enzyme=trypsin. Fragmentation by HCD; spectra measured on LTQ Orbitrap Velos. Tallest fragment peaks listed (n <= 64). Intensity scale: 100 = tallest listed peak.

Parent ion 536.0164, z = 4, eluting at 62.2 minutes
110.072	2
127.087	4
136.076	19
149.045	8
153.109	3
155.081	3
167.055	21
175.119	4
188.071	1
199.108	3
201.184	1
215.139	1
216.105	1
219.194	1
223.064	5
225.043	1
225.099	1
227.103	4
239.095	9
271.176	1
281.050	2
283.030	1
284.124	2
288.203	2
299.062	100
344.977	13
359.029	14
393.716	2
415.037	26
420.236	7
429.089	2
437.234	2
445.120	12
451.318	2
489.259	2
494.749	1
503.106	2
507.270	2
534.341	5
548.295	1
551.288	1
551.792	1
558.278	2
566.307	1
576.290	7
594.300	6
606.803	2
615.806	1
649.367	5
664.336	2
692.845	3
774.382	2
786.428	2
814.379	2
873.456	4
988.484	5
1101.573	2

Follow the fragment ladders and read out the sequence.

Precursor m/z 536.0164 at 4+ works out to 2140.036 Da neutral mass.

y ions, from the C-terminus, starting at water plus a proton (19.018):
y1 175.119: +156.101 = R
y2 288.203: +113.084 = L/I
y4 534.341: +246.138 = possibly F + V (order not shown)
y5 649.367: +115.026 = D
y6 786.428: +137.061 = H
y7 873.456: +87.028 = S
y8 988.484: +115.028 = D
y9 1101.573: +113.089 = L/I
Gap between the last y ion and the whole peptide (MH+): 1039.47 = an open gap

b ions: N-terminus first, starting mass one proton (1.007):
b1 420.236: +419.229 = D with the terminal +304.21
b2 507.270: +87.034 = S
b3 594.300: +87.030 = S
b5 814.379: +220.079 = possibly G + Y (order not shown)

Between the cleavages of b 814.379 and y 1101.573, by the precursor mass: 226.10 = possibly E + P (order not shown)

From these steps alone: (itraq8)-DSS[220.079][226.10]LDSHD[246.138]LR. L = Leu or Ile.

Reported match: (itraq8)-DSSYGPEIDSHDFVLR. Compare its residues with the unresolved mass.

YG accounts for the 220.079 gap (calc. 220.085).
PE accounts for the 226.10 gap (calc. 226.095).
FV accounts for the 246.138 gap (calc. 246.137).
Total: 2140.038 Da calculated, 2140.036 Da from the precursor.

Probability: 0.99
Fragment ions:
110.072,immonium H
136.076,immonium Y
175.119,y1
271.176,y2-NH3
284.124,int(GPE)
288.203,y2
393.716,y6 2+
420.236,b1
437.234,y7 2+
489.259,b2-H2O
494.749,y8 2+
507.270,b2
534.341,y4
551.288,y9 2+
551.792,y9 2+ isotope
566.307,a3
576.290,b3-H2O
594.300,b3
606.803,y10-H2O 2+
615.806,y10 2+
649.367,y5
664.336,y11 2+
692.845,y12 2+
774.382,y13 2+
786.428,y6
814.379,b5
873.456,y7
988.484,y8
1101.573,y9